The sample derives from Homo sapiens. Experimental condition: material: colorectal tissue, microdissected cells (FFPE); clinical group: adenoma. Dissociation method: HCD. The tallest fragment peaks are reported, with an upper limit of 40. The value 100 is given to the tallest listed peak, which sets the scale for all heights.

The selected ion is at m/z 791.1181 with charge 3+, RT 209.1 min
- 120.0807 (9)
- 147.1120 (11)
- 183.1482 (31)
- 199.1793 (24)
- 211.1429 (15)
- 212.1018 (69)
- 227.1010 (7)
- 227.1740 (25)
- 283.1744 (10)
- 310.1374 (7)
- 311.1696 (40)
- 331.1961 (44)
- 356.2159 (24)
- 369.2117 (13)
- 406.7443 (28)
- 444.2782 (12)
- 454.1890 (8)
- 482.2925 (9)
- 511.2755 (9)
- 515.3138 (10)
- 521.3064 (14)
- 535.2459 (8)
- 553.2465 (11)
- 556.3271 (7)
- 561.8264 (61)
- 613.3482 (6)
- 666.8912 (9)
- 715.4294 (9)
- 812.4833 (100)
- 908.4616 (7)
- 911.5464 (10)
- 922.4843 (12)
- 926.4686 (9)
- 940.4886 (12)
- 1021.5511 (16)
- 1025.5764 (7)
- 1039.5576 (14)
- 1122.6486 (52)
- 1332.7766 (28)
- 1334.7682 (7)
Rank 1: LLEISGPETVPLPNVPSIALPSK
Estimated confidence: 99%
Alternatives: none
Calculated monoisotopic mass: 2370.3410 Da; Precursor mass error: -3.6 ppm; Cleavages seen: 14 of 22; Protein: Charged multivesicular body protein 4b (CHMP4B, Q9H444); Position in protein: 180-202; Residues whose order the peaks leave open: I4-S5, P7-T9, P11-L12, P13-N14, S17-I18, P21-S22
Ions assigned:
147.1120,y1
183.1482,int PL-CO
199.1793,a2
211.1429,int PL
212.1018,int PN
227.1010,int PE
227.1740,b2
311.1696,int PNV
331.1961,y3
356.2159,b3
369.2117,int PSIA
406.7443,y8++
444.2782,y4
482.2925,int PSIAL
515.3138,y5
521.3064,int PLPNV
556.3271,b5
561.8264,y11++
613.3482,b6
666.8912,y13++
715.4294,y7
812.4833,y8
911.5464,y9
922.4843,b9-H2O
940.4886,b9
1021.5511,b10-H2O
1039.5576,b10
1122.6486,y11
1332.7766,y13